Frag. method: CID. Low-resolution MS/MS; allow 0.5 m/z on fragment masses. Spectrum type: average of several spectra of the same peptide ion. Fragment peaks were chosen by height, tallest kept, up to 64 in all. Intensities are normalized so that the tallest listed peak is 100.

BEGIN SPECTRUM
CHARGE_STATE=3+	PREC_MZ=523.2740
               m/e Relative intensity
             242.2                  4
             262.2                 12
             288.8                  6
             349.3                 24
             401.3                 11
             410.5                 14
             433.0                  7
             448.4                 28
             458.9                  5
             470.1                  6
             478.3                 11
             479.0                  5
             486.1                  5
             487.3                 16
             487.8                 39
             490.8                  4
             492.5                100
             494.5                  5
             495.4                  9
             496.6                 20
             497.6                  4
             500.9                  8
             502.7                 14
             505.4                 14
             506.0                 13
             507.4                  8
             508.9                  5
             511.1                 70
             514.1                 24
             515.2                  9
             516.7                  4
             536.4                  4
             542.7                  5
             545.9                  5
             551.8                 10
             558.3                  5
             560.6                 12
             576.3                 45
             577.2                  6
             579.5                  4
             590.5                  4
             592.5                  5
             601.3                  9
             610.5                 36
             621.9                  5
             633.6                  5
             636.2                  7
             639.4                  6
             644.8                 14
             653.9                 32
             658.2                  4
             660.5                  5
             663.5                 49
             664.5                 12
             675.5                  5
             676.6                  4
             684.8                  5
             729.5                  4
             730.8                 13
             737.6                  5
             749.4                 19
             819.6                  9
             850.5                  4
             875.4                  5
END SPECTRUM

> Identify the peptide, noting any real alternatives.
FTQTTGIGSVQVSSR [near certain, 99%]

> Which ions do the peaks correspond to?
262.2 is y2 | 349.3 is y3 | 401.3 is y8-H2O(2+) | 410.5 is y8(2+) | 448.4 is y4 | 478.3 is b4 | 487.8 is b10-H2O(2+) | 495.4 is y10(2+) | 545.9 is y11(2+) | 551.8 is b11-H2O(2+) | 576.3 is y5 | 577.2 is y5 isotope | 610.5 is b12(2+) | 653.9 is b13(2+) | 660.5 is y13(2+) | 675.5 is y6 | 749.4 is b7 | 819.6 is y8

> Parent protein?
DNA-directed RNA polymerase I subunit rpa49 (rpa49, O14086), residues 321 to 335.

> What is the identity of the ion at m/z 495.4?
Peak m/z 495.4 -> y10(2+): the last 10 residues (GIGSVQVSSR), charge 2+.